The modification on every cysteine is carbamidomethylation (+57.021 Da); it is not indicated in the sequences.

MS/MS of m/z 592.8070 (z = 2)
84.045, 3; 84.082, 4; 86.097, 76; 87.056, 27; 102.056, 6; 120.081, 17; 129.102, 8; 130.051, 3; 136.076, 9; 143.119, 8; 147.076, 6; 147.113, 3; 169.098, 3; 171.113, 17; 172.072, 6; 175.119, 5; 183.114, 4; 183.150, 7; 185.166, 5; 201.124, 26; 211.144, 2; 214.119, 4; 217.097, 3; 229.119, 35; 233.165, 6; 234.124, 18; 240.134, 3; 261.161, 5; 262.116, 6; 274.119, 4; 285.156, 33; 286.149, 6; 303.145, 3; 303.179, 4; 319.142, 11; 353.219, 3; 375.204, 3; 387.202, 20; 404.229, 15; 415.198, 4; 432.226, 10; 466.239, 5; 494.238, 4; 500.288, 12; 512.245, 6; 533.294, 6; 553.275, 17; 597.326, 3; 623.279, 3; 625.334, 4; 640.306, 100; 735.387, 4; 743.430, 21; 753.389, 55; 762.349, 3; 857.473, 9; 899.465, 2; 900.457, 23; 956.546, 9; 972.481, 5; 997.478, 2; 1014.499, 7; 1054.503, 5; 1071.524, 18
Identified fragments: 84.045 (Imm-Q-NH3) | 86.097 (Imm-L/I) | 87.056 (Imm-N) | 120.081 (Imm-F) | 130.051 (y1-NH3) | 136.076 (Imm-Y) | 143.119 (a2) | 147.076 (y1) | 171.113 (b2) | 172.072 (GN internal) | 183.114 (LS-H2O internal) | 201.124 (LS internal) | 233.165 (FL-CO internal) | 234.124 (NF-CO internal) | 261.161 (FL internal) | 262.116 (NF internal) | 285.156 (b3) | 286.149 (y2-NH3) | 303.179 (y2) | 319.142 (GNF internal) | 375.204 (NFL internal) | 404.229 (a4) | 415.198 (b4-NH3) | 432.226 (b4) | 466.239 (y3) | 494.238 (SSYR internal) | 553.275 (y4) | 623.279 (y5-NH3) | 640.306 (y5) | 753.389 (y6) | 900.457 (y7) | 997.478 (y8-NH3) | 1014.499 (y8) | 1054.503 (y9-NH3) | 1071.524 (y9)
Putative IDs:
1. LGNFLSSYRQ (99%)
Modifications: none
Elemental formula: C53H81N15O16
Theoretical neutral mass: 1183.5986 Da
Error: +0.7 ppm
Bonds covered: 9 of 9
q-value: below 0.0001
Order taken from the database: none

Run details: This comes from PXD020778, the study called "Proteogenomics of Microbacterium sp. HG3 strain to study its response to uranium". The biological material was derived from Microbacterium sp. The digest was prepared with trypsin. Acquired on Q Exactive HF.